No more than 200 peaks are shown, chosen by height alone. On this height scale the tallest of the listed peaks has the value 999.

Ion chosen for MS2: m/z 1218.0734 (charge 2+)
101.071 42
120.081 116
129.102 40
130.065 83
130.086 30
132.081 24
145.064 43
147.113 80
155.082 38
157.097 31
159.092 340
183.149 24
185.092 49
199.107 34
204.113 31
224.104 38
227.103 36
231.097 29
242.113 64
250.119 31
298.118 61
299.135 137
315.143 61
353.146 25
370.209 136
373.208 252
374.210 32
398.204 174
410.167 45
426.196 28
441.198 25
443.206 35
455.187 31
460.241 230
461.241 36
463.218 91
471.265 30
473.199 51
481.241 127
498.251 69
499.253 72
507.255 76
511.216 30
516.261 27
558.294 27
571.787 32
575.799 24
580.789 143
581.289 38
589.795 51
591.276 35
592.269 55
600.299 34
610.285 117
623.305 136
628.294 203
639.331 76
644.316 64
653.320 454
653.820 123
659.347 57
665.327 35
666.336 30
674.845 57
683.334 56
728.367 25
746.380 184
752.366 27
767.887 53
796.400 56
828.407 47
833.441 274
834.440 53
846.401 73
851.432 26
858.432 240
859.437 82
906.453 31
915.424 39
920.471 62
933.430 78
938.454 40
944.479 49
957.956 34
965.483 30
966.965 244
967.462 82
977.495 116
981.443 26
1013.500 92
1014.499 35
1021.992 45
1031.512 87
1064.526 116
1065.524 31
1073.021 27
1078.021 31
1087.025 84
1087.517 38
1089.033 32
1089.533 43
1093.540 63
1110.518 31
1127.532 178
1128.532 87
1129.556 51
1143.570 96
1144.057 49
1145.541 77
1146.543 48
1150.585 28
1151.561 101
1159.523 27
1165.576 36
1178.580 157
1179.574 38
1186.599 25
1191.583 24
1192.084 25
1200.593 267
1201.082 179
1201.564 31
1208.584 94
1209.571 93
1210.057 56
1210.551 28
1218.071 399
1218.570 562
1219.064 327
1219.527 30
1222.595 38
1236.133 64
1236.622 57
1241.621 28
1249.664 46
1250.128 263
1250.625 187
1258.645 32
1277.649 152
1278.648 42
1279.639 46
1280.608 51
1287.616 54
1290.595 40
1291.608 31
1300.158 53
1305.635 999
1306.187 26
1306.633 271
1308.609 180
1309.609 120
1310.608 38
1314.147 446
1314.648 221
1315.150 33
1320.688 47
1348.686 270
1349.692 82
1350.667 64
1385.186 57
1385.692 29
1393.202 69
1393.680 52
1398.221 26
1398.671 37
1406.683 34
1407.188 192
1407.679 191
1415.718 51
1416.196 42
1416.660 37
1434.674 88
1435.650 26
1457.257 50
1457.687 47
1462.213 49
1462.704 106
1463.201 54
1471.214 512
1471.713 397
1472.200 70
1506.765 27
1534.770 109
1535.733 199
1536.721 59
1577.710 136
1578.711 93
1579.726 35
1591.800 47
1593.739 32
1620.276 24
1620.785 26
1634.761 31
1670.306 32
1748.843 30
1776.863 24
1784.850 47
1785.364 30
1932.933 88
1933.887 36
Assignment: [Acetyl]-TDTVVNRWMYPGDGPLQSNDK (prob. 90%)
Formula: C105H159N29O36S | Measured neutral mass: 2434.132 Da
Fragment assignments: 1218.570 prec^2 isotope; 1218.071 prec^2; 159.092 Imm-W; 1219.064 prec^2 2nd isotope; 858.432 y8; 1308.609 b10; 1127.532 y11; 1577.710 b13; 1309.609 b10 isotope; 1578.711 b13 isotope; 1209.571 prec-17^2; 463.218 y4; 1128.532 y11 isotope; 859.437 y8 isotope; 147.113 y1; 1145.541 b9; 1280.608 a10; 1146.543 b9 isotope; 1089.533 y19^2 isotope; 101.071 Imm-Q; 1290.595 y12; 129.102 y1-18; 1310.608 b10 2nd isotope; 591.276 y5; 1579.726 b13 2nd isotope; 1089.033 y19^2; 1110.518 y11-17; 1291.608 y12 isotope; 130.086 y1-17; 231.097 a2; 441.198 b4-18

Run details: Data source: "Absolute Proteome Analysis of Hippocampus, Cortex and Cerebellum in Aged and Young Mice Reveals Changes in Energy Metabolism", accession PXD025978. This sample is of Mus musculus origin. Conditions of this sample: strain: C57BL/10J; extract: SDS lysate, MED FASP LysC and trypsin digest. Proteolytic enzyme: trypsin. Spectra were recorded on Q Exactive HF using HCD fragmentation.